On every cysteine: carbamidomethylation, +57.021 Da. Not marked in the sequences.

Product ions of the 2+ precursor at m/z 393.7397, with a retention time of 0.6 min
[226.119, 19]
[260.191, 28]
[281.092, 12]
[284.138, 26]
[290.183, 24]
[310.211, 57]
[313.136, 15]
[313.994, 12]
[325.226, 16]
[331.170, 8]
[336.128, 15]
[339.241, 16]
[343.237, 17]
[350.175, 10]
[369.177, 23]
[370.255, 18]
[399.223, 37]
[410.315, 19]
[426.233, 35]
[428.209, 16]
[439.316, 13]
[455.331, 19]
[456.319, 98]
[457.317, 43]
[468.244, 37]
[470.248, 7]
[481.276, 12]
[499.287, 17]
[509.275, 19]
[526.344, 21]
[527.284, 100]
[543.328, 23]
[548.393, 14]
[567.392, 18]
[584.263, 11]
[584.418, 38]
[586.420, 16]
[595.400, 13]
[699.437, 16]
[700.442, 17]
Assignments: y4+ (456.319); y5+ +K (584.418); y6+ +D (699.437); b4+ (428.209); b5+ +V (527.284); y5-NH3+ (567.392); b5-H2O+ (509.275); a5+ (499.287); internal PVL (310.211); internal KPV (325.226)
Best candidate: SDKPVLK
Posterior probability: 0.98
Modified residues: none
Chemical formula: C35H63N9O11
Precursor mass error: +0.2 ppm
Backbone bonds with an ion: 5 of 6
Protein: Large ribosomal subunit protein uL10 (rplJ, A5FIJ1)
Protein positions: 102-108
Measured neutral mass: 785.465 Da
Residues whose order the peaks leave open: L6-K7

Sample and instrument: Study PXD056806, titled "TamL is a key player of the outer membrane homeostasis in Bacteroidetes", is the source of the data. The sample was sourced from Flavobacterium johnsoniae. Conditions of this sample: medium: CYE medium. The peptides result from digestion with trypsin. Instrument = timsTOF Pro.